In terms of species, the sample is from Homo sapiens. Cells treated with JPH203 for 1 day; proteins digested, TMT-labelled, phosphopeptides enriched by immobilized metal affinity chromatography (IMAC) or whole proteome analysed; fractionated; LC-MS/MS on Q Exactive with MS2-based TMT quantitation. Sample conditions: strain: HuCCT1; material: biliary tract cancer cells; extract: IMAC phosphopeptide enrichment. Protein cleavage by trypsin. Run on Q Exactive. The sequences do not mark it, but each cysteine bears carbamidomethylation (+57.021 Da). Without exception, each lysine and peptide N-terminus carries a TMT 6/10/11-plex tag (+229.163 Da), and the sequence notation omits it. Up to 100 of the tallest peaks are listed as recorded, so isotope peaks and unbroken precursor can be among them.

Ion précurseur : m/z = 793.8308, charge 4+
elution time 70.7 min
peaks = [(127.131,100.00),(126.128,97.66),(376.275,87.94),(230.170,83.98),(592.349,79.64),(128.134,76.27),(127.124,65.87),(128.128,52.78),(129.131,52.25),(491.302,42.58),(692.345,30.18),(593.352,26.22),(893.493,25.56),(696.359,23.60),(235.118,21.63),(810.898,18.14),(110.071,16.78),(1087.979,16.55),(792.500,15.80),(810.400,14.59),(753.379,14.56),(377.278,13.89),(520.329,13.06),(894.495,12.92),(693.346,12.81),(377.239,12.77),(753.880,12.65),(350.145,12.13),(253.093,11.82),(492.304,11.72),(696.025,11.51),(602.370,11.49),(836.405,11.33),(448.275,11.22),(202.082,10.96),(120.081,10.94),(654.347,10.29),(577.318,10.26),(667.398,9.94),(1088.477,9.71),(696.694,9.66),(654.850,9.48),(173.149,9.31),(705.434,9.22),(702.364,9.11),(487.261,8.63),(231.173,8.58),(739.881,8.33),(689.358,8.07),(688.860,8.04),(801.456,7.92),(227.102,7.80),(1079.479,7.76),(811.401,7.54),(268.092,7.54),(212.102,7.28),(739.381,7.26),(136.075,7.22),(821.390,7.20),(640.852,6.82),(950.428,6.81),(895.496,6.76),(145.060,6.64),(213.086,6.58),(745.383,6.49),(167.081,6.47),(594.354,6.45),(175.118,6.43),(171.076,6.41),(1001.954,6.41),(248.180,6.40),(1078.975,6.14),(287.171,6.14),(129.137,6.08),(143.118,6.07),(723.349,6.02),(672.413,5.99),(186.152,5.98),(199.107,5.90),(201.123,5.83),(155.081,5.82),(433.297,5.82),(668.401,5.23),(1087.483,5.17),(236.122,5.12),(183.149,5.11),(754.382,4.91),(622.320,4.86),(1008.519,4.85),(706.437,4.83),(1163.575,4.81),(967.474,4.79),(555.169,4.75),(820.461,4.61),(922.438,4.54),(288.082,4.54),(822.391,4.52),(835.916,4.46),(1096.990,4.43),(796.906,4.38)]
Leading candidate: FAEDEEKS[Phospho]ENS[Phospho]S[Phospho]EDGDITDK
Match probability: 98%
Alternatives: nothing close
Modified residues: phosphorylation on S8, phosphorylation on S11 and phosphorylation on S12 | Error: -4.0 ppm | Intensity explained: 67% | Backbone bonds with an ion: 12 of 19 | Organism: Homo sapiens
Peak annotations:
- immonium F, 120.081
- tag reporter, 126.128
- tag reporter, 127.124
- tag reporter, 127.131
- tag reporter, 128.128
- tag reporter, 128.134
- tag reporter, 129.131
- tag reporter, 129.137
- tag ion, 230.170
- tag ion 13C, 231.173
- internal-DGD, 288.082
- y1, 376.275
- b1, 377.239
- y1 13C, 377.278
- b2, 448.275
- y2, 491.302
- y2 13C, 492.304
- b3, 577.318
- y3, 592.349
- y3 13C, 593.352
- y3 13C2, 594.354
- b7²⁺, 654.347
- b7²⁺ 13C, 654.850
- b8-H3PO4²⁺, 688.860
- b8-H3PO4²⁺ 13C, 689.358
- b4, 692.345
- b4 13C, 693.346
- y4, 705.434
- y4 13C, 706.437
- b9-H3PO4²⁺, 753.379
- b9-H3PO4²⁺ 13C, 753.880
- b9-H3PO4²⁺ 13C2, 754.382
- b10-H3PO4²⁺, 810.400
- b10-H3PO4²⁺ 13C, 810.898
- b10-H3PO4²⁺ 13C2, 811.401
- y5, 820.461
- b5, 821.390
- b5 13C, 822.391
- a6, 922.438
- b6, 950.428